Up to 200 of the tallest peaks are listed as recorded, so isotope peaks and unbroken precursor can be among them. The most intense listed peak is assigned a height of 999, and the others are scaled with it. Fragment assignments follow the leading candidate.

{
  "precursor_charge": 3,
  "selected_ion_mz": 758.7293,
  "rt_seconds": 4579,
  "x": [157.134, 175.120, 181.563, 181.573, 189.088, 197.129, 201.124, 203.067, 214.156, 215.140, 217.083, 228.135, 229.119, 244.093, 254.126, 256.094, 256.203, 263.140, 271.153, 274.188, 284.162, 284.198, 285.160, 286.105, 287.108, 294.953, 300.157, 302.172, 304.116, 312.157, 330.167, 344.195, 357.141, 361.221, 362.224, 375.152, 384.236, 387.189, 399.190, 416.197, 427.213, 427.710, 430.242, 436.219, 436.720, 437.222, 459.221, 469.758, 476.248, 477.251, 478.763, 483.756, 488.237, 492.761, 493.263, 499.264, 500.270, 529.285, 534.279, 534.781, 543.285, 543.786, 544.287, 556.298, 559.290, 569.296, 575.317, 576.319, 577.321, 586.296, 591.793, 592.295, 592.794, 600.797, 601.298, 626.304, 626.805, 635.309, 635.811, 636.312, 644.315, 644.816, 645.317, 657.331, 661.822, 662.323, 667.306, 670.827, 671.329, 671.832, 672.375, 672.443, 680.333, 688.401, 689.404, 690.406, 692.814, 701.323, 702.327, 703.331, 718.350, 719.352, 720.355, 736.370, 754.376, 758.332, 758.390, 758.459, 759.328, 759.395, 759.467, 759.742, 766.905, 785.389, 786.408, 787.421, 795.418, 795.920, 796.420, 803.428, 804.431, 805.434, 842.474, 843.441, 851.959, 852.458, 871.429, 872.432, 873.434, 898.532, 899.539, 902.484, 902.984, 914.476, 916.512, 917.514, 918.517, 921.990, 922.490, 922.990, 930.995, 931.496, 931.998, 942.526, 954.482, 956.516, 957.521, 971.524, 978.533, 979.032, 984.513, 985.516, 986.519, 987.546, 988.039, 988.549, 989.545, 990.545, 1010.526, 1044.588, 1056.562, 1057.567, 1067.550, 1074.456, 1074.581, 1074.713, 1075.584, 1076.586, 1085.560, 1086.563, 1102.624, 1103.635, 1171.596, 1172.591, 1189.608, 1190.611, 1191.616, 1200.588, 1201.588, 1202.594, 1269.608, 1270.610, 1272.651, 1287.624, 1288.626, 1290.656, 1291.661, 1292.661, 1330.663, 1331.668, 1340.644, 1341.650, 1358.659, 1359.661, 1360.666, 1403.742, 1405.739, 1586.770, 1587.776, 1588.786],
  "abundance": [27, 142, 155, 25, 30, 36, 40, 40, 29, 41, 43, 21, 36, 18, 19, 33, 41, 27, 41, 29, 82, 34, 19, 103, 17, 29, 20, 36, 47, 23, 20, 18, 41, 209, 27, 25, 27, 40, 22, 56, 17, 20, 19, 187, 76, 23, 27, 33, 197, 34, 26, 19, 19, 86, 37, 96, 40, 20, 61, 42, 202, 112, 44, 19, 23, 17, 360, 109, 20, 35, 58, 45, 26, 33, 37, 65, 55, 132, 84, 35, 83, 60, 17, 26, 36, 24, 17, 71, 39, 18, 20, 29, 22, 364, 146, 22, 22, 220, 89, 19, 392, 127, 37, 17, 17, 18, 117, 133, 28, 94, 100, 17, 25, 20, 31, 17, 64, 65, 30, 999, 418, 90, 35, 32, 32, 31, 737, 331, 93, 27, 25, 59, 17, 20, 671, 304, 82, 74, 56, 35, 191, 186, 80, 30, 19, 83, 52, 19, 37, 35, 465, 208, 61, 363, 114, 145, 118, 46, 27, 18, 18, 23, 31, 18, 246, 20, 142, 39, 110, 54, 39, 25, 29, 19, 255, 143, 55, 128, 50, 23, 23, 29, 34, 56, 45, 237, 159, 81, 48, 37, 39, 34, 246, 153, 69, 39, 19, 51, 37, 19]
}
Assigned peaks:
* 175.120 = y1+
* 189.088 = internal-TD-CO
* 197.129 = internal-LT-H2O
* 201.124 = internal-ID-CO
* 203.067 = internal-DS
* 215.140 = internal-LT
* 217.083 = internal-TD
* 229.119 = internal-ID
* 254.126 = b2-NH3+
* 256.203 = internal-K(ac)L-CO
* 271.153 = b2+
* 274.188 = y2+
* 284.198 = internal-K(ac)L
* 286.105 = internal-TDS-H2O
* 287.108 = internal-TDS-H2O iso1
* 300.157 = internal-AID
* 304.116 = internal-TDS
* 312.157 = internal-LTD-H2O
* 330.167 = internal-LTD
* 344.195 = y3-NH3+
* 361.221 = y3+
* 362.224 = y3+ iso1
* 375.152 = internal-TDSA
* 384.236 = b3+
* 387.189 = internal-DSAI
* 427.213 = b7-H2O++
* 427.710 = b7-NH3++
* 436.219 = b7++
* 436.720 = b7++ iso1
* 437.222 = b7++ iso2
* 459.221 = y4-NH3+
* 476.248 = y4+
* 477.251 = y4+ iso1
* 483.756 = b8-H2O++
* 492.761 = b8++
* 493.263 = b8++ iso1
* 499.264 = b4+
* 500.270 = internal-DK(ac)LT
* 529.285 = y10-NH3++
* 534.279 = b9-H2O++
* 534.781 = b9-H2O++ iso1
* 543.285 = b9++
* 543.786 = b9++ iso1
* 544.287 = b9++ iso2
* 575.317 = y5+
* 576.319 = y5+ iso1
* 577.321 = y5+ iso2
* 586.296 = b5+
* 591.793 = b10-H2O++
* 592.295 = b10-H2O++ iso1
* 592.794 = b10-H2O++ iso2
* 600.797 = b10++
* 601.298 = b10++ iso1
* 635.309 = b11-H2O++
* 635.811 = b11-H2O++ iso1
* 636.312 = b11-H2O++ iso2
* 644.315 = b11++
* 644.816 = b11++ iso1
* 645.317 = b11++ iso2
* 670.827 = b12-H2O++
* 671.329 = b12-H2O++ iso1
* 671.832 = b12-H2O++ iso2
* 688.401 = y6+
* 689.404 = y6+ iso1
* 690.406 = y6+ iso2
* 701.323 = b6+
* 702.327 = b6+ iso1
* 703.331 = b6+ iso2
* 736.370 = b13++
* 786.408 = y7-NH3+
* 787.421 = y14++
* 803.428 = y7+
* 804.431 = y7+ iso1
* 805.434 = y7+ iso2
* 871.429 = b7+
* 872.432 = b7+ iso1
* 873.434 = b7+ iso2
* 916.512 = y8+
* 917.514 = y8+ iso1
* 918.517 = y8+ iso2
* 956.516 = a8+
* 957.521 = a8+ iso1
* 984.513 = b8+
* 985.516 = b8+ iso1
* 986.519 = b8+ iso2
* 987.546 = y9+
* 988.549 = y9+ iso1
* 989.545 = y9+ iso2
* 990.545 = y9+ iso3
* 1056.562 = y10-H2O+
* 1057.567 = a9+
* 1067.550 = b9-H2O+
* 1074.581 = y10+
* 1075.584 = y10+ iso1
* 1076.586 = y10+ iso2
* 1085.560 = b9+
* 1086.563 = b9+ iso1
* 1171.596 = y11-H2O+
* 1172.591 = a10+
* 1189.608 = y11+
* 1190.611 = y11+ iso1
* 1191.616 = y11+ iso2
* 1200.588 = b10+
* 1201.588 = b10+ iso1
* 1202.594 = b10+ iso2
* 1269.608 = b11-H2O+
* 1270.610 = b11-H2O+ iso1
* 1272.651 = y12-H2O+
* 1287.624 = b11+
* 1288.626 = b11+ iso1
* 1290.656 = y12+
* 1291.661 = y12+ iso1
* 1292.661 = y12+ iso2
* 1330.663 = a12+
* 1331.668 = a12+ iso1
* 1340.644 = b12-H2O+
* 1341.650 = b12-H2O+ iso1
* 1358.659 = b12+
* 1359.661 = b12+ iso1
* 1360.666 = b12+ iso2
* 1403.742 = y13+
* 1586.770 = b14+
* 1587.776 = b14+ iso1
* 1588.786 = b14+ iso2
Best candidate: NRIDSDK(ac)LTDSAIDIVDSVR
Confidence: near certain, 99%
Modified residues: acetylation on K7; Chemical formula: C94H160N28O37; Mass error: +7.1 ppm; Share of listed intensity explained: 78%; Bonds covered: 18 of 19; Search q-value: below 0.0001; Species: Saccharomyces cerevisiae; Neutral mass: 2273.166 Da; Order taken from the database: N1-R2

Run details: The biological material was derived from Saccharomyces cerevisiae. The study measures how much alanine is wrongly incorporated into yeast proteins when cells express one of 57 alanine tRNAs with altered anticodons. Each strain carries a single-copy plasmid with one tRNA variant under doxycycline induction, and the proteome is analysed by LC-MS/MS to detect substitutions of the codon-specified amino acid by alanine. Sample details: material: cells; medium: medium lacking leucine and uracil. Proteolytic enzyme: trypsin. Spectra were acquired by HCD fragmentation; the instrument was Orbitrap Eclipse.